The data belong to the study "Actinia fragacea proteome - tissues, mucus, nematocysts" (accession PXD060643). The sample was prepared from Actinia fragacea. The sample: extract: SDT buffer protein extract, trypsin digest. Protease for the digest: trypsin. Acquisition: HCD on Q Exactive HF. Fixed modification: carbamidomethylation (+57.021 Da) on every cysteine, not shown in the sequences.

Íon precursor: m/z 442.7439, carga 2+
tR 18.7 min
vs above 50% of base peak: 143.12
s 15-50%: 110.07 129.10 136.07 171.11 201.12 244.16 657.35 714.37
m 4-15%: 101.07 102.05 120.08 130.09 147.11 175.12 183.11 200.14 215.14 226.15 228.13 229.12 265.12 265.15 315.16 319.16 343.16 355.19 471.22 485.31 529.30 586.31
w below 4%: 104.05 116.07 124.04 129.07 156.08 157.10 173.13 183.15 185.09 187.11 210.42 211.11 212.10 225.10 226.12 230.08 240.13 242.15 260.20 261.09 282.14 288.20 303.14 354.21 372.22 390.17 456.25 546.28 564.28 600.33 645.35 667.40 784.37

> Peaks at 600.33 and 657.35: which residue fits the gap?
The peaks are 57.02 apart, matching glycine (G) with residue mass 57.02.

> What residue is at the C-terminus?
K, that is, lysine.

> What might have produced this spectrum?
GIGGDIQPK (firm)

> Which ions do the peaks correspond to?
147.11 → y1
244.16 → y2
372.22 → y3
485.31 → y4
600.33 → y5
657.35 → y6
714.37 → y7
171.11 → b2
228.13 → b3
129.10 → y1-H2O
130.09 → y1-NH3
226.15 → y2-H2O
354.21 → y3-H2O
355.19 → y3-NH3
143.12 → a2
200.14 → a3
201.12 → int(DI-CO)
226.12 → int(QP)
229.12 → int(DI)
230.08 → int(GGD)
242.15 → int(IQ)
343.16 → int(IGGD)
101.07 → immonium Q

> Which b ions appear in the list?
b2 and b3.

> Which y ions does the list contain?
y1, y2, y3, y4, y5, y6 and y7.

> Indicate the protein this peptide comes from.
60S ribosomal protein L7a (LOC116298215, A0A6P8I3M9, Actinia tenebrosa), residues 40 to 48.